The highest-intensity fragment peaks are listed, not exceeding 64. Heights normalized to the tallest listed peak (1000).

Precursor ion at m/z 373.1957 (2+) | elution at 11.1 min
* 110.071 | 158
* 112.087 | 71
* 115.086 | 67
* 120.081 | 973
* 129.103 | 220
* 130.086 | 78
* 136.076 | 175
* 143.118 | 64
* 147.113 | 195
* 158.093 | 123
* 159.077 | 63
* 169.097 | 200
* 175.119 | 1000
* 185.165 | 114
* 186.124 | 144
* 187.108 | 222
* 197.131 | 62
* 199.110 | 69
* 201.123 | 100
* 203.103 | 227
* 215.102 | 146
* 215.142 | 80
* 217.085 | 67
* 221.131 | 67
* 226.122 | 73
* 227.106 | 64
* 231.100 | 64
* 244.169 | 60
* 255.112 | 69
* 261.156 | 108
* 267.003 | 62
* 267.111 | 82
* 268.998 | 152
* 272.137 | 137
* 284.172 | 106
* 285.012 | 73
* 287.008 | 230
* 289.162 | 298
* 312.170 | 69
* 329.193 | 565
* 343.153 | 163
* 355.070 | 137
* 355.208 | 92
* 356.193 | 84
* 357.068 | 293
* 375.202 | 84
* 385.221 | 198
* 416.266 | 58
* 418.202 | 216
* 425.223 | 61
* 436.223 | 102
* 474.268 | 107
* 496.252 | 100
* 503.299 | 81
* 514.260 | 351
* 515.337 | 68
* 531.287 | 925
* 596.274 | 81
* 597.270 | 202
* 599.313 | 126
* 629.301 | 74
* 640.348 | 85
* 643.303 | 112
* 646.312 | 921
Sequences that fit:
  VDGNVNK, 0.75
  other, 0.25
Ion assignments: 147.113 y1; 261.156 y2; 474.268 y4; 531.287 y5; 646.312 y6; 215.102 b2; 129.103 y1-H2O; 130.086 y1-NH3; 514.260 y5-NH3; 629.301 y6-NH3; 187.108 a2

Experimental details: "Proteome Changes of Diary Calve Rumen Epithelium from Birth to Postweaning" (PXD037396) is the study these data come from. Sampled organism(s): Bos taurus. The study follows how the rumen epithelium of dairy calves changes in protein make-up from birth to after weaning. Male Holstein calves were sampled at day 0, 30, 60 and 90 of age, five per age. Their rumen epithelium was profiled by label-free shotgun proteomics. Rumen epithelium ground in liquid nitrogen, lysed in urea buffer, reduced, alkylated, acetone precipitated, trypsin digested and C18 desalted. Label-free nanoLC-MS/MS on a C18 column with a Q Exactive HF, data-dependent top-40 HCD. Sample details: strain: Holstein; material: rumen epithelium. Peptides were produced with trypsin as the protease. Acquisition details: instrument Q Exactive HF, fragmentation HCD.